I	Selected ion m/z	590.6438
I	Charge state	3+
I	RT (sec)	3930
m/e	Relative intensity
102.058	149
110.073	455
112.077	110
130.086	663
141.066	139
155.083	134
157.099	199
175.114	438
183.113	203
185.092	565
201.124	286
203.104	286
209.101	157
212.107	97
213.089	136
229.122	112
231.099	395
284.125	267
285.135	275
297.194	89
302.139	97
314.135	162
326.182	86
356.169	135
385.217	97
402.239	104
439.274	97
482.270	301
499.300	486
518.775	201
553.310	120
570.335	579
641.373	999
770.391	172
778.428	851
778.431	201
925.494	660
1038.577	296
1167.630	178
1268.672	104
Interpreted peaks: 641.373 -> y7, 925.494 -> y9, 570.335 -> y6, 185.092 -> b2-H2O, 499.300 -> y5, 110.073 -> imm H, 231.099 -> TE internal, 482.270 -> y5-NH3, 1038.577 -> y10, 203.104 -> b2, 285.135 -> FH internal, 778.431 -> y8, 1167.630 -> y11, 314.135 -> b3-H2O, 209.101 -> HA internal, 356.169 -> FHA internal, 155.083 -> PG internal, 553.310 -> y6-NH3, 402.239 -> y4, 1268.672 -> y12, 385.217 -> y4-NH3
Interpretation: TTEVATELFHAAPGGIR (99%)
Mods: none
From protein: Dihydroxy-acid dehydratase (ilvD, Q8NQZ9)
Organism: Corynebacterium glutamicum
Measured neutral mass: 1768.910 Da
Order not fixed by the main ion series: E3-A5, G14-R17

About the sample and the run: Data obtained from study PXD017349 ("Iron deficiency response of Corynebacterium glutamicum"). The sample material stems from Corynebacterium glutamicum ATCC 13032. Recorded for this sample: strain: ATCC 13032; genotype: wild type; material: cells; medium: glucose minimal medium; time: late exponential phase; treatment: regular iron; dose: 36 µM iron. Digestion enzyme: trypsin. Instrument = TripleTOF 6600.